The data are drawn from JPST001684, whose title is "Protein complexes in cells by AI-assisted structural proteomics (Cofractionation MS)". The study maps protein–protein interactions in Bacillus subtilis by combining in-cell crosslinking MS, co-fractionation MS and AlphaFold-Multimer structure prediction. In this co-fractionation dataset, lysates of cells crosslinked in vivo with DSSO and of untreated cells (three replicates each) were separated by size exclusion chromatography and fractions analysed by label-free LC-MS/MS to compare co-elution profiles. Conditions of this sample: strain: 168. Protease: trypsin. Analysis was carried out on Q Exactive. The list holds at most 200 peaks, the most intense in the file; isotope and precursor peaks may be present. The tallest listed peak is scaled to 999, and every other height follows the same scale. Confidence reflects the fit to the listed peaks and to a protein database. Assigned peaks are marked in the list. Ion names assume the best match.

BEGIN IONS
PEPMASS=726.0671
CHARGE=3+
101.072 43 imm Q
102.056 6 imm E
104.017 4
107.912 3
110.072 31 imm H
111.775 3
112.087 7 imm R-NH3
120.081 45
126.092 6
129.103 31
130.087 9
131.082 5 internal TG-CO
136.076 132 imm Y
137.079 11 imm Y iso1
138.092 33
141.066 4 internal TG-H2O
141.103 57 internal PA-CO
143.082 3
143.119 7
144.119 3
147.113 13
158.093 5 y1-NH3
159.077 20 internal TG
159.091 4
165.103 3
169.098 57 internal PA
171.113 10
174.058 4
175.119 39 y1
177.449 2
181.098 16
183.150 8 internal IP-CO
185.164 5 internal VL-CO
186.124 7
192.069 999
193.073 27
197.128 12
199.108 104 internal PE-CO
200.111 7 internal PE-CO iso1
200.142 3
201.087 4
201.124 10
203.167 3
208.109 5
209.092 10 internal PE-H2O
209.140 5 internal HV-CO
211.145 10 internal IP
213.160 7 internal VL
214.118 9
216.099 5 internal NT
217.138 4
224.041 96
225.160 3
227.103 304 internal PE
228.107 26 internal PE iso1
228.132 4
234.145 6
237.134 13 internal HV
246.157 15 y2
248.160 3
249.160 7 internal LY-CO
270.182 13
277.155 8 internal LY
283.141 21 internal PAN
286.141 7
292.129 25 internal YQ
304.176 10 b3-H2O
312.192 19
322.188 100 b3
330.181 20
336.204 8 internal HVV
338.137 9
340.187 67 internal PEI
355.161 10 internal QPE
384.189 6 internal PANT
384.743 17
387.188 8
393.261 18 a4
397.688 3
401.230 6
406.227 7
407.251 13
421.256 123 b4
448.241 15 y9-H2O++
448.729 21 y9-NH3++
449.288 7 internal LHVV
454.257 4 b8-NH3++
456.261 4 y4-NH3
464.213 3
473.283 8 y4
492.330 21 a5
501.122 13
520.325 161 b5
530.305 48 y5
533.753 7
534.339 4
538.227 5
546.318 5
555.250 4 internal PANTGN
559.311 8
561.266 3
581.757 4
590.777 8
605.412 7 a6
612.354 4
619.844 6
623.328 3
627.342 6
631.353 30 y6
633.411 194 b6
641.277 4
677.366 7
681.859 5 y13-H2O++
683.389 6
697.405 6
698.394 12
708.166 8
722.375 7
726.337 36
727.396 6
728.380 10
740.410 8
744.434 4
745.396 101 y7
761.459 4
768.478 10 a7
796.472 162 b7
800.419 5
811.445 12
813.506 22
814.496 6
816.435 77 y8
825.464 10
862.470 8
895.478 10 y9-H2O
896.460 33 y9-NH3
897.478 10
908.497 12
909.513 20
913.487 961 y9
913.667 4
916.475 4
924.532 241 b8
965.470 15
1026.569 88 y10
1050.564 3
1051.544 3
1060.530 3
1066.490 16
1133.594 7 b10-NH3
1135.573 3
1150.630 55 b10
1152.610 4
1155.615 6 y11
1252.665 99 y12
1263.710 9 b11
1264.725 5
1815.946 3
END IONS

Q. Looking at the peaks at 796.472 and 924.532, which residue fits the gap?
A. For a gap of 128.060, the match is glutamine (Q), with residue mass 128.059.

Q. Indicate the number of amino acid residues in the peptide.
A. Peptide length = 20 residues.

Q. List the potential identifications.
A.
* ALHVVLYQPEIPANTGNIAR	very strong, 99%

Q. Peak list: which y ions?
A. y1, y2, y4, y5, y6, y7, y8, y9, y10, y11 and y12.

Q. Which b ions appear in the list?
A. b3, b4, b5, b6, b7, b8, b10 and b11.

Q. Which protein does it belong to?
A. Putative tRNA (cytidine(34)-2'-O)-methyltransferase (cspR, O31590), residues 5 to 24.